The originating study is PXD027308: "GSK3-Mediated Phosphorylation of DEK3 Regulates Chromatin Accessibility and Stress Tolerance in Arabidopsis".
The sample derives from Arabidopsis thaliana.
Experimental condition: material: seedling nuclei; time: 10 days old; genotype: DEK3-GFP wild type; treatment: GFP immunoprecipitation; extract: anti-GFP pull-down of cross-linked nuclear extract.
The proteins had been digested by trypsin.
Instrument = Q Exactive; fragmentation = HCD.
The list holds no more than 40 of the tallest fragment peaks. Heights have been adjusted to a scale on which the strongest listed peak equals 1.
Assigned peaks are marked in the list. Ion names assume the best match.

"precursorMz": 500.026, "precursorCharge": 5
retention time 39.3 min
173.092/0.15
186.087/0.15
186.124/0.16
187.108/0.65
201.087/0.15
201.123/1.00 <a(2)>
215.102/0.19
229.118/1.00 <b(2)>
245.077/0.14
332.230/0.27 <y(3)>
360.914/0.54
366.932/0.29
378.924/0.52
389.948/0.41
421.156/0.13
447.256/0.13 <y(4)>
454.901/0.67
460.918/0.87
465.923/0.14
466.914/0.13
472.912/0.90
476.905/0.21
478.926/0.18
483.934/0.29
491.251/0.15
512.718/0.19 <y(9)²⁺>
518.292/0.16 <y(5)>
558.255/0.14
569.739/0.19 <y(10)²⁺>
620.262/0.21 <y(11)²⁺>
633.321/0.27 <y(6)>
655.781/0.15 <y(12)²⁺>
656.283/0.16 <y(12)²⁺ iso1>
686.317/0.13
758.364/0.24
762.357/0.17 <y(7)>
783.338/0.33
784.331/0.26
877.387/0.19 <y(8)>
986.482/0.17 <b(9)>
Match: VEVTKDEGQAEATNM[+15.9949]DEDADGKK - 0.99
PTMs: oxidation on M15
Chemical formula: C99H162N28O45S
Matched intensity: 34%
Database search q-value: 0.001
Neutral mass: 2495.094 Da
Residues the ladder does not order: V1-E2, V3-Q9, A10-E11, G21-K23